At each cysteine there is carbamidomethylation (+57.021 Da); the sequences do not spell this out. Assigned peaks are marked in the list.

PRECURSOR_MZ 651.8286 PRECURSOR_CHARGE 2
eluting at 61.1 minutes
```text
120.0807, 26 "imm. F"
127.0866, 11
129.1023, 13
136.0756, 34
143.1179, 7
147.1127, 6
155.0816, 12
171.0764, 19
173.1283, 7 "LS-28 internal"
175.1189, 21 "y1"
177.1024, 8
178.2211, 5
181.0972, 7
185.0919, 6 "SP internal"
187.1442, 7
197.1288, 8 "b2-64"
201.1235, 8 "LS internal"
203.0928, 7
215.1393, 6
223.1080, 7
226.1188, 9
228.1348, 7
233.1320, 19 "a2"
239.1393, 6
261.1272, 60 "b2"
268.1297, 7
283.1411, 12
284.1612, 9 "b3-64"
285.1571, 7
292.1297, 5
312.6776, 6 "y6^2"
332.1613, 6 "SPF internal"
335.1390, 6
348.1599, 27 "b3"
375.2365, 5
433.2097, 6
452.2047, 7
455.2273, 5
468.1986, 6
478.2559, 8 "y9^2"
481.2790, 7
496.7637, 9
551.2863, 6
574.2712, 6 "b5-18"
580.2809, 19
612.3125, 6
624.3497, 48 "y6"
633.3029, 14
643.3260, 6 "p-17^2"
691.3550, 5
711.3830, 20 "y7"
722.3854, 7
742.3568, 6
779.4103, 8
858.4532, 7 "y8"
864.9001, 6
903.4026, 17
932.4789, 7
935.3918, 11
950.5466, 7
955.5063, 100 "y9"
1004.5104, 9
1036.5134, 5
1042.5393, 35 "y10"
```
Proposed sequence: M[+15.9949]LSPFSPPSPAR (high)
Modified residues: oxidation on M1
Formula: C58H91N15O17S
Monoisotopic mass: 1301.6438 Da
Error: -0.9 ppm
Intensity explained: 53%
Backbone bonds with an ion: 6 of 11
From protein: Proteoglycan 4 (PRG4, Q92954)
Protein positions: 1172-1183
Neutral mass: 1301.643 Da
Peptide ends: one end was not made by the enzyme

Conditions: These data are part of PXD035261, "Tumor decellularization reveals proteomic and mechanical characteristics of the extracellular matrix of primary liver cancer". The biological material was derived from Homo sapiens. Proteolysis: trypsin. Instrument: Orbitrap Fusion Lumos, HCD.